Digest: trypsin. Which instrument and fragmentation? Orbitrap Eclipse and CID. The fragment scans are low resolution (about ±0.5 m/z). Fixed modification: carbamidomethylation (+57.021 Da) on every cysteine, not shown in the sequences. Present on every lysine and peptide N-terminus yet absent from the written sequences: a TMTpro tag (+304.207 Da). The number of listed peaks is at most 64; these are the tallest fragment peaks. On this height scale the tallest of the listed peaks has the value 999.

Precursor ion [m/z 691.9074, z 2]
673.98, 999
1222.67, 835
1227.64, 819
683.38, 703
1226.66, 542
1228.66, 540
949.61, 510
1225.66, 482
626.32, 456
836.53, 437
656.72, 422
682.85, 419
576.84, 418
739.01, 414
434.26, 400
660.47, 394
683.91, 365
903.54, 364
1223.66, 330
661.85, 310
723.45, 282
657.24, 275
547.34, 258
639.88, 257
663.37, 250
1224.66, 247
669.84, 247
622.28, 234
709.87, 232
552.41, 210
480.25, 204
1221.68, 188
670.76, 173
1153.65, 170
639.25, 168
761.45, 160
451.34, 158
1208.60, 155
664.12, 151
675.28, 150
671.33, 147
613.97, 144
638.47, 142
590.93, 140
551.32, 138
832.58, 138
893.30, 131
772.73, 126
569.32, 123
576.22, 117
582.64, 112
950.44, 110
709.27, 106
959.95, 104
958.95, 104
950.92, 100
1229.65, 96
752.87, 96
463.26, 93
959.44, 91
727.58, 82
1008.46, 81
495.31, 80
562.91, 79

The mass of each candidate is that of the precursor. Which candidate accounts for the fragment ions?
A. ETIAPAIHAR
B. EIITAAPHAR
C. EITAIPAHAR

It's B: EIITAAPHAR. Matched b and y ions per candidate: 5 for A, 14 for B and 9 for C.

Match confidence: almost certain, 99%
Labelled peaks: 434.26 is b1; 463.26 is y4-NH3; 480.25 is y4; 547.34 is b2; 551.32 is y5; 622.28 is y6; 660.47 is b3; 682.85 is parent-H2O^2; 723.45 is y7; 761.45 is b4; 832.58 is b5; 836.53 is y8; 903.54 is b6; 949.61 is y9; 950.44 is y9 isotope; 1208.60 is b9